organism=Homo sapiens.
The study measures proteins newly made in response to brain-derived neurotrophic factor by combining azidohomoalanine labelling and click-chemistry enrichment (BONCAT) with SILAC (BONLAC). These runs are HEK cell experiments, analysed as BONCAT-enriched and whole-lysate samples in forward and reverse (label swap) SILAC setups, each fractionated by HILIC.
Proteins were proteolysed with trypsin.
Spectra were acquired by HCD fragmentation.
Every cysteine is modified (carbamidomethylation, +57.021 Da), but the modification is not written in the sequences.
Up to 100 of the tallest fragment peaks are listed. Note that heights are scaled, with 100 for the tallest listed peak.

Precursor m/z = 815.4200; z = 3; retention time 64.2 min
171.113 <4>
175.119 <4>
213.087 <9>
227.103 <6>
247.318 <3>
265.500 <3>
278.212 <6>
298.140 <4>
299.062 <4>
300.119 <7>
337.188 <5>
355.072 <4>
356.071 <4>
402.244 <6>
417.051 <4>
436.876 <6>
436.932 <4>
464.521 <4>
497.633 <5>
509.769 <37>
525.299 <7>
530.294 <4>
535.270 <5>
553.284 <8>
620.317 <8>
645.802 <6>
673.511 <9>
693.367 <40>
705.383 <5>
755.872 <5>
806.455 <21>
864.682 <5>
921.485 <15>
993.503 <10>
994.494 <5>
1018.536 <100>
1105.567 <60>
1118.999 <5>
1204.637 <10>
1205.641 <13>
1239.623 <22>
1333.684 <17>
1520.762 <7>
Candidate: AVKPEPTNSSVEVSPDIYQQVR isolated at M+1 (90%)
Molecular formula: C106H171N29O37 | Intensity explained: 80% | Cleavages seen: 11 of 21 | Protein: DNA-binding protein SATB2 (SATB2, Q9UPW6) | Location: 348-369 | Protein's organism: Homo sapiens | Order taken from the database: A1-V2, K3-E5, P6-V11, Y18-Q19, Q20-V21
Peak annotations:
| m/z | ion |
|---|---|
| 1018.536 | y8 |
| 1105.567 | y9 |
| 693.367 | y5 |
| 509.769 | y8(2+) |
| 1239.623 | b12 |
| 806.455 | y6 |
| 1333.684 | y11 |
| 921.485 | y7 |
| 1205.641 | y10 iso1 |
| 1204.637 | y10 |
| 993.503 | b10-18 |
| 213.087 | PD internal |
| 620.317 | b12(2+) |
| 553.284 | y9(2+) |
| 300.119 | SPD internal |
| 525.299 | b5 |
| 227.103 | PE internal |
| 402.244 | y3 |
| 994.494 | b10-17 |
| 705.383 | b7-18 |
| 171.113 | b2 |
| 175.119 | y1 |